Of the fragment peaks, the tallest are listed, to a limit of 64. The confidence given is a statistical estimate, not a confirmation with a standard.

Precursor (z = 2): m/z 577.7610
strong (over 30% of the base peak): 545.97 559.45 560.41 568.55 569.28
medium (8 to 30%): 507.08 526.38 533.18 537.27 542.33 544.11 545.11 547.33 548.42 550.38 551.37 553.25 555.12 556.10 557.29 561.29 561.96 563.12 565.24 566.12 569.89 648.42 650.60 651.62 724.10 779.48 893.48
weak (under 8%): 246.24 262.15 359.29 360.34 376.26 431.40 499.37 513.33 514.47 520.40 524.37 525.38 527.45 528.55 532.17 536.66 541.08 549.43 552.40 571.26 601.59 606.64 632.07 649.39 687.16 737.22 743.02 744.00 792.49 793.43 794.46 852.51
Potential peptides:
  M[+15.9949]NNMTSDVVK (confidence 98%)
Mods: oxidation on M1 | Theoretical neutral mass: 1153.5107 Da | Matched intensity: 27% | Bonds covered: 5 of 9 | Neutral mass: 1153.507 Da | Order not fixed by the main ion series: M1-N2, S6-V8, V9-K10
Peak assignments:
* 246.24 = y2
* 262.15 = b2
* 376.26 = b3
* 507.08 = b4
* 547.33 = y5
* 548.42 = y5 13C
* 568.55 = precursor-H2O(2+)
* 648.42 = y6
* 649.39 = y6 13C
* 779.48 = y7
* 893.48 = y8

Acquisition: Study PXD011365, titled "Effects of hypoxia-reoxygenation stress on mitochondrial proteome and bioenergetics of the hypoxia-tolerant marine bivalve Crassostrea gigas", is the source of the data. The sample originates from Magallana gigas. Experimental condition: material: gill mitochondria; extract: phosphoprotein-enriched mitochondrial proteins. Digest: trypsin. Fragment tolerance: 0.5 m/z.